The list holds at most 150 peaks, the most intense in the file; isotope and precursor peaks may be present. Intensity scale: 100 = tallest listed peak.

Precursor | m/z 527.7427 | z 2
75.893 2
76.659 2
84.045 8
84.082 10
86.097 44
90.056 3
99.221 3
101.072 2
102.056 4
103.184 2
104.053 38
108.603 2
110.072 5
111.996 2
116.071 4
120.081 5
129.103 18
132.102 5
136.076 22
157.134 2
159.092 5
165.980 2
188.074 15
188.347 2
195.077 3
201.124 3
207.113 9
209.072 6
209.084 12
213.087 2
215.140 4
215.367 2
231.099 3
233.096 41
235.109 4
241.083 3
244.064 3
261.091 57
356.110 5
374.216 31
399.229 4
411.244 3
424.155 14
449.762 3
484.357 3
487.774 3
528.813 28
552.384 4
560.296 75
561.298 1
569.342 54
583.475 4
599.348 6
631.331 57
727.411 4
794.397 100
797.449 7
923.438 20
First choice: MEYAWGRAA (0.99)
Modified residues: none; Monoisotopic mass: 1053.4702 Da; Backbone bonds with an ion: 6 of 8; Source protein: p53 apoptosis effector related to PMP-22 (PERP, Q96FX8); Precursor neutral mass: 1053.471 Da
Peak annotations: 794.40 -> y7 | 560.30 -> y5 | 631.33 -> y6 | 261.09 -> b2 | 233.10 -> a2 | 104.05 -> immonium M | 374.22 -> y4 | 136.08 -> immonium Y | 923.44 -> y8 | 424.16 -> b3 | 207.11 -> internal YA-CO | 84.05 -> immonium E-H2O | 159.09 -> immonium W | 102.06 -> immonium E | 235.11 -> internal YA | 90.06 -> y1 | 561.30 -> y5 13C

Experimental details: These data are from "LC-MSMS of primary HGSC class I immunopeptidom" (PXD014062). In terms of species, the sample is from Homo sapiens. The sample: material: ovarian tumor tissue; clinical group: high-grade serous ovarian carcinoma; extract: MHC class I immunoprecipitated peptides (W6/32). Which protease was used? None; the peptides were measured undigested. Measured on Q Exactive HF.